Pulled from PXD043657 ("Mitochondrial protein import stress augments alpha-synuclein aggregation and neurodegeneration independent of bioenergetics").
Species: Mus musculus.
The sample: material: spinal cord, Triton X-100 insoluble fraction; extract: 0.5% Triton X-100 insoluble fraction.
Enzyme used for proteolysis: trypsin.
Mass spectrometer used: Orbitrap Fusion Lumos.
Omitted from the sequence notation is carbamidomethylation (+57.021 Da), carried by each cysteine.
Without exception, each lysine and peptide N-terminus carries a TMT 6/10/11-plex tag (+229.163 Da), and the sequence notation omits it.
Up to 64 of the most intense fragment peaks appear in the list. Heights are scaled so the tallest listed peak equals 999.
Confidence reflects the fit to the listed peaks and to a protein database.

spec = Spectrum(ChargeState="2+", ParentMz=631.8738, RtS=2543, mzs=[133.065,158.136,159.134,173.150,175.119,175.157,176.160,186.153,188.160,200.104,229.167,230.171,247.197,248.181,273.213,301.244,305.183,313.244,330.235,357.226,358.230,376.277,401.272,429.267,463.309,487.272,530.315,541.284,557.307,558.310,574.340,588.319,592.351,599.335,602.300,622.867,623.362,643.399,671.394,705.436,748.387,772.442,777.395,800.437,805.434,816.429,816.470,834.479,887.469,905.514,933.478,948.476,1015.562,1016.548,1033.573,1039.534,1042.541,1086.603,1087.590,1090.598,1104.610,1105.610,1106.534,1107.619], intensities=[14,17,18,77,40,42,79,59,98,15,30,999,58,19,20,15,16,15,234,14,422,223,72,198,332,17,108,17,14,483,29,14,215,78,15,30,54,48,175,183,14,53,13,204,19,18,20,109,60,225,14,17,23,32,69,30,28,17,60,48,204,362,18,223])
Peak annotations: 376.277 [y1 +K], 463.309 [y2 +S], 592.351 [y3 +E], 705.436 [y4 +I], 834.479 [y5 +E], 905.514 [y6 +A], 358.230 [b1 +Q], 429.267 [b2 +A], 558.310 [b3 +E], 671.394 [b4 +I], 800.437 [b5 +E], 887.469 [b6 +S], 574.340 [y3-H2O], 816.470 [y5-H2O], 541.284 [b3-NH3], 330.235 [a1], 401.272 [a2], 530.315 [a3], 643.399 [a4], 772.442 [a5], 622.867 [prec-H2O 2+], 623.362 [prec-NH3 2+], 230.171 [whole tag]
Peptide: QAEIESK [99%]
Calculated mass: 1261.7284 Da; Mass error: +3.7 ppm; Explained intensity: 69%; Backbone bonds with an ion: 6 of 6; Species: Mus musculus; Stretches of unproven order: none